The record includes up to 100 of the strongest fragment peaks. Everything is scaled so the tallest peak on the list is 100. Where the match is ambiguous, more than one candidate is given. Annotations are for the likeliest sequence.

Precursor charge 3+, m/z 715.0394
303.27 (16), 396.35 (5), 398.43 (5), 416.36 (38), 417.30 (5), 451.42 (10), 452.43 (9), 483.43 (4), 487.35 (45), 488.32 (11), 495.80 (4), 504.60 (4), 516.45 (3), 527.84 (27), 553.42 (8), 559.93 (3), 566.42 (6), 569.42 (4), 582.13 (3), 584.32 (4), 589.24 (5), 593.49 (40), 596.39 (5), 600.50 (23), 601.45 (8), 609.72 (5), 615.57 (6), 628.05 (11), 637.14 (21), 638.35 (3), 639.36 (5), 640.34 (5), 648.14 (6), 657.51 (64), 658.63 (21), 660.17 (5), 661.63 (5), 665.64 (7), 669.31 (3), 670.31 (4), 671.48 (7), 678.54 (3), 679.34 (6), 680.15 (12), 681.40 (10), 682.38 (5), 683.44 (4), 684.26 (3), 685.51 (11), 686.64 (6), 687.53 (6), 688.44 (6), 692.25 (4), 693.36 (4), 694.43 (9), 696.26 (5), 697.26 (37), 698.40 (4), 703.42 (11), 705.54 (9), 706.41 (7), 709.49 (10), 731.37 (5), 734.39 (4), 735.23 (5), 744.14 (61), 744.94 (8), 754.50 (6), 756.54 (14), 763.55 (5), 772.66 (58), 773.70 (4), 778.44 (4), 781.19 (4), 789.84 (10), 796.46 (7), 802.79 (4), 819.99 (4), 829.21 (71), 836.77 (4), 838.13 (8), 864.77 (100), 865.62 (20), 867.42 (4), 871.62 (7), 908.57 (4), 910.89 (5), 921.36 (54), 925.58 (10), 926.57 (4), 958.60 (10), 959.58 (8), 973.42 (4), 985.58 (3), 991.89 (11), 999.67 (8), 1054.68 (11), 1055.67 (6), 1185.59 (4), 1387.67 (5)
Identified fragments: 303.27 = y2, 416.36 = y3, 487.35 = y4, 600.50 = y5, 657.51 = y6, 756.54 = y7, 871.62 = y8, 958.60 = y9, 596.39 = b3, 709.49 = b4, 796.46 = b5, 925.58 = b6, 1054.68 = b7, 527.84 = b7^2, 1185.59 = b8, 593.49 = b8^2, 637.14 = b9^2, 1387.67 = b10, 694.43 = b10^2, 744.14 = b11^2, 772.66 = b12^2, 829.21 = b13^2, 864.77 = b14^2, 921.36 = b15^2, 628.05 = b9-H2O^2, 685.51 = b10-H2O^2, 417.30 = y3 M+1, 488.32 = y4 M+1, 601.45 = y5 M+1, 658.63 = y6 M+1, 926.57 = b6 M+1, 959.58 = y9 M+1, 1055.67 = b7 M+1
Peptide: [TMTpro]-FSGISEEMSDVGLAIQR 0.99
Elemental formula: C86[13C]7H152N22[15N]2O31S
Monoisotopic mass: 2142.0952 Da
Share of listed intensity explained: 66%
Backbone bonds with an ion: 13 of 16
Residues whose order the peaks leave open: F1-G3, Q16-R17

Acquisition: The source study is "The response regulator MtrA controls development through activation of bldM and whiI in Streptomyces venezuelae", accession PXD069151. Sample from Streptomyces venezuelae. Sample details: strain: NRRL B-65442; material: mycelium from agar colonies; time: 5 days; mixed channels: wild type and mtrA deletion, each on MYM agar and R2YE agar; genome: NZ_CP018074.1. The proteins had been digested by trypsin. The measurements used Orbitrap Eclipse as the mass spectrometer and CID for fragmentation. MS2 resolution: low (0.5 m/z tolerance).